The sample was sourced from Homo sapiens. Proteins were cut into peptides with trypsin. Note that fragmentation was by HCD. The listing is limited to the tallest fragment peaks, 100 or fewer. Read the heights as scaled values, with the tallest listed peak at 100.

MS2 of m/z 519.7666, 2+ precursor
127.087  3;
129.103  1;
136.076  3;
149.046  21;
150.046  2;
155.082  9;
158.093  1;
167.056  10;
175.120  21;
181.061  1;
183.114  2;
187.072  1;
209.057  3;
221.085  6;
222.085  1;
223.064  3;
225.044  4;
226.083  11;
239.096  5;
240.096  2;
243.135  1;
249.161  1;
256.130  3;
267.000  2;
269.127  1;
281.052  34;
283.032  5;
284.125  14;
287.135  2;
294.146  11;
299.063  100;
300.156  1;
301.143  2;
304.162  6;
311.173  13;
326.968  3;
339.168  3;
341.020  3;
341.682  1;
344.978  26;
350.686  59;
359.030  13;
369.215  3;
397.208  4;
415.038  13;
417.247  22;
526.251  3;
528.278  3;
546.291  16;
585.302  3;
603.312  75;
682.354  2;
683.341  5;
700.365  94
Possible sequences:
1) (pyro)-QNIPGEIER [firm]
Modifications: cyclisation to pyroglutamate on the N-terminus; Formula: C44H71N13O16; Backbone bonds with an ion: 7 of 8; From protein: Potassium voltage-gated channel subfamily A member 10 (KCNA10, Q16322); Order not fixed by the main ion series: Q1-N2
Assignments: 127.087 = PG-CO internal | 155.082 = PG internal | 158.093 = y1-NH3 | 175.120 = y1 | 187.072 = GE internal | 209.057 = b2-NH3 | 226.083 = b2 | 243.135 = EI internal | 284.125 = PGE internal | 287.135 = y2-NH3 | 300.156 = GEI internal | 304.162 = y2 | 311.173 = a3 | 339.168 = b3 | 341.682 = y6-H2O^2 | 350.686 = y6^2 | 397.208 = IPGE internal | 417.247 = y3 | 526.251 = PGEIE internal | 528.278 = y4-H2O | 546.291 = y4 | 585.302 = y5-H2O | 603.312 = y5 | 682.354 = y6-H2O | 683.341 = y6-NH3 | 700.365 = y6